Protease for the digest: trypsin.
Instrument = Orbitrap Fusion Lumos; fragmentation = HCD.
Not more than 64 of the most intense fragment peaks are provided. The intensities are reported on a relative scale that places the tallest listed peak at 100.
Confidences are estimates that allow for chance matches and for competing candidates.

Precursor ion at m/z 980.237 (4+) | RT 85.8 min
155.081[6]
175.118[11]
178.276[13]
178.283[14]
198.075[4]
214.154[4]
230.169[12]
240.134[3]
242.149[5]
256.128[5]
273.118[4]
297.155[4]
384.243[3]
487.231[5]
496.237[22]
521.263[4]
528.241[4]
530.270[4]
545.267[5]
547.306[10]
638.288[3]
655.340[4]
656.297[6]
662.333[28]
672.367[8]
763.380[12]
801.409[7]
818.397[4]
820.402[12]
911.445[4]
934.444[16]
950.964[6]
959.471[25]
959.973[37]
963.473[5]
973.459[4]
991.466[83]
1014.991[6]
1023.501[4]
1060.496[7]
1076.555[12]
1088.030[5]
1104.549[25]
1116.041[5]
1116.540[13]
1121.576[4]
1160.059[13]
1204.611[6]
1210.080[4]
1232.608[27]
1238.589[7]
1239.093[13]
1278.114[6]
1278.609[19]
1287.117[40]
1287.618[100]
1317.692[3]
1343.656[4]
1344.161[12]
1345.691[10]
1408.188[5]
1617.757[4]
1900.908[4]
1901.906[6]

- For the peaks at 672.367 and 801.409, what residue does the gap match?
  The observed gap, 129.042, agrees with the residue mass of glutamate (E), 129.043.

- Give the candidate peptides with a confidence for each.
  {"[TMT6plex]-PGYDTGNGIQLPGTSGQQPSVGQQMIFEEHGFRR": "99%"}

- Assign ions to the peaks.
  155.08 is PG internal; 175.12 is y1+; 214.15 is IQ-CO internal; 230.17 is whole tag; 242.15 is IQ internal; 256.13 is PGT internal; 273.12 is TGN internal; 384.24 is b2+; 528.24 is PGTSGQ internal; 547.31 is b3+; 655.34 is y5-NH3+; 662.33 is b4+; 672.37 is y5+; 763.38 is b5+; 801.41 is y6+; 820.40 is b6+; 934.44 is b7+; 950.96 is y16-NH3++; 959.47 is y16++; 959.97 is y16++ isotope; 963.47 is a8+; 973.46 is b8-H2O+; 991.47 is b8+; 1014.99 is y17-NH3++; 1023.50 is y17++; 1060.50 is y8-NH3+; 1076.56 is a9+; 1104.55 is b9+; 1116.04 is y19++; 1116.54 is y19++ isotope; 1204.61 is a10+; 1210.08 is y21++; 1232.61 is b10+; 1238.59 is y22++; 1239.09 is y22++ isotope; 1278.11 is y23-H2O++; 1278.61 is y23-NH3++; 1287.12 is y23++; 1287.62 is y23++ isotope; 1317.69 is a11+; 1343.66 is y24++; 1345.69 is b11+; 1617.76 is y13-NH3+; 1900.91 is y16-NH3+; 1901.91 is y16-NH3+ isotope

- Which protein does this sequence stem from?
  Fibronectin (A0A8C0RP51, Canis lupus), residues 1299 to 1332 (shared; other genes: 2).

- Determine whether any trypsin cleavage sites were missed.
  1, after R33.

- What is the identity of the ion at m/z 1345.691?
  m/z 1345.691 is b11+: the first 11 residues (PGYDTGNGIQL), charge 1+.

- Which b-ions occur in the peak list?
  b2, b3, b4, b5, b6, b7, b8, b9, b10 and b11.